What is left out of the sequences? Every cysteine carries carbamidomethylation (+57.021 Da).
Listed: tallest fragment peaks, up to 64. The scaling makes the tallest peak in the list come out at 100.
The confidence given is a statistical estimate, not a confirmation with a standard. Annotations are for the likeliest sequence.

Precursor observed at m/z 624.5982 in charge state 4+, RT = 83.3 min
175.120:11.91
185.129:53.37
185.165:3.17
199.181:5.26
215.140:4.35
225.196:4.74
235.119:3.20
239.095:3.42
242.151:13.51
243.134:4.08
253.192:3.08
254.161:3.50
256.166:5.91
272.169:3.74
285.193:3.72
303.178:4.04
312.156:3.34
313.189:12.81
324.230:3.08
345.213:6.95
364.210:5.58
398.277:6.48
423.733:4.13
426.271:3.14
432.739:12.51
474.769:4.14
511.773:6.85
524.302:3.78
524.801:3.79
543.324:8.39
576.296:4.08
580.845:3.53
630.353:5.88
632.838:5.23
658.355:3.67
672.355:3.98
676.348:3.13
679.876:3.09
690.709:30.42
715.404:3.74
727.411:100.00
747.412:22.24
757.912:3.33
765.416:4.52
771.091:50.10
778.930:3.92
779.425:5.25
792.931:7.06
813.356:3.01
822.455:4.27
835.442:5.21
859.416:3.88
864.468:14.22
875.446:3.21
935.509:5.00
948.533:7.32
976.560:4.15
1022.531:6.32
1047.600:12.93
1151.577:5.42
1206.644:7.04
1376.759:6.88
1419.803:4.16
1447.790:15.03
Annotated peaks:
175.120	y1 +R
543.324	y5
272.169	y5^2
630.353	y6 +S
727.411	y7 +P
364.210	y7^2
864.468	y8 +H
432.739	y8^2
935.509	y9 +A
1022.531	y10 +S
511.773	y10^2
1151.577	y11 +E
576.296	y11^2
632.838	y12^2 +I
658.355	y18^3
690.709	y19^3 +P
747.412	y21^3 +GL
771.091	y22^3 +A
185.129	b2 +AL
256.166	b3 +A
313.189	b4 +G
426.271	b5 +L
423.733	y8-H2O^2
285.193	a4
398.277	a5
215.140	internal IE-CO
235.119	internal HP
242.151	internal LAG
243.134	internal IE
254.161	internal PR
Leading candidate: ALAGLPRPQDLVIESAHPSPLSAR
Conf.: 0.99
Formula: C110H183N33O33
Precursor error: -0.8 ppm
Cleavages seen: 14 of 23
From protein: Uracil-DNA glycosylase (ung, A1B3Y6)
Protein's organism: Paracoccus denitrificans
Observed mass: 2494.364 Da
Order taken from the database: A1-L2, R7-V12, P20-A23

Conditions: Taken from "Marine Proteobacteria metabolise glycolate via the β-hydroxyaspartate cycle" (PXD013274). This sample is of Paracoccus denitrificans PD1222 origin. Recorded for this sample: strain: PD1222; material: cells; time: mid-exponential phase; extract: SDS lysate, tryptic peptides (SP3). Peptides were generated by digestion with trypsin. Acquisition instrument: Q Exactive.